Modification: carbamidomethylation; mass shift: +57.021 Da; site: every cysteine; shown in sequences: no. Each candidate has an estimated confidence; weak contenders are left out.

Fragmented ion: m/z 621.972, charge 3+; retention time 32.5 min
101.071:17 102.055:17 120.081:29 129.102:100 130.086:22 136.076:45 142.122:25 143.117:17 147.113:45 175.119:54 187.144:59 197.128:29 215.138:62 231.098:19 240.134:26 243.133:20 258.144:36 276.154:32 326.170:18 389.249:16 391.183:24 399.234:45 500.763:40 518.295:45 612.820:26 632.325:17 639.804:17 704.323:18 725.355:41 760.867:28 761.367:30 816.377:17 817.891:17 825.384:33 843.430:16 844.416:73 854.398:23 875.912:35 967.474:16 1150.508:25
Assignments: 147.113 y1 +K, 276.154 y2 +E, 391.183 y3 +D, 632.325 y5 +QL, 761.367 y6 +E, 1150.508 y9 +CTQ, 639.804 y10++ +K, 704.323 y11++ +E, 760.867 y12++ +I, 825.384 y13++ +E, 875.912 y14++ +T, 215.138 b2 +IT, 129.102 y1-H2O, 130.086 y1-NH3, 258.144 y2-H2O, 816.377 y13-H2O++, 197.128 b2-H2O, 326.170 b3-H2O, 187.144 a2, 231.098 internal-TE, 243.133 internal-EI, 101.071 Q immonium, 102.055 E immonium
Proposed peptides:
#1 ITEIEKCTQEQLDEK (confidence 99%)
Modifications: only the fixed ones; Monoisotopic mass: 1862.8932 Da; Explained intensity: 56%; Bond coverage: 11 of 14; From protein: Leucine-rich repeat and coiled-coil domain-containing protein 1 (LRRCC1, Q9C099); Organism: Homo sapiens; Order taken from the database: C7-Q9, Q11-L12

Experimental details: Sampled organism(s): Homo sapiens. Protease: trypsin. MS/MS fragmentation: HCD.